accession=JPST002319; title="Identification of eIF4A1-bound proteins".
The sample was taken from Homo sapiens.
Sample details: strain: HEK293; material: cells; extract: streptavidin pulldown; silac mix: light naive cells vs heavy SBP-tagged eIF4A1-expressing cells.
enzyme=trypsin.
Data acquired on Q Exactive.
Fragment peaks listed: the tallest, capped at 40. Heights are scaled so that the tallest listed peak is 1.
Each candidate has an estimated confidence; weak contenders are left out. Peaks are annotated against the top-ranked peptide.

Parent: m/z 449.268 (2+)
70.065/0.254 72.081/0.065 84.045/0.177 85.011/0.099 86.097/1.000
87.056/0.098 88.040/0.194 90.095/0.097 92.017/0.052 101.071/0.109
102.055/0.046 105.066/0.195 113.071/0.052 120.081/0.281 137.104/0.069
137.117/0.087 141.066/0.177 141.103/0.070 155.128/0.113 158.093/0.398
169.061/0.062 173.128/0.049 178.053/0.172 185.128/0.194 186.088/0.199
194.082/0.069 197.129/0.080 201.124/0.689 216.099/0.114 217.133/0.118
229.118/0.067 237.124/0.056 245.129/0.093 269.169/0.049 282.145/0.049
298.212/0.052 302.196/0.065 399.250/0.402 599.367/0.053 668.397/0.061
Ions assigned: 155.128 -> y1; 302.196 -> y2; 399.250 -> y3; 599.367 -> y5; 186.088 -> b2; 137.117 -> y1-H2O; 169.061 -> b2-NH3; 282.145 -> b3-NH3; 87.056 -> a1; 158.093 -> a2; 173.128 -> internal TV-CO; 185.128 -> internal AI; 197.129 -> internal VP; 201.124 -> internal TV; 217.133 -> internal PF-CO; 245.129 -> internal PF; 70.065 -> P immonium; 72.081 -> V immonium; 86.097 -> L/I immonium; 120.081 -> F immonium
Hits:
1. NAITVPFK[+8.0142], probability 0.99
Calculated monoisotopic mass: 896.5211 Da
Matched intensity: 69%
Bonds covered: 5 of 7
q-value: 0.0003
From protein: Transcriptional regulator protein Pur-beta (PURB, Q96QR8)
Position in protein: 256-263
Taxon: Homo sapiens
Stretches of unproven order: N1-A2, T4-V5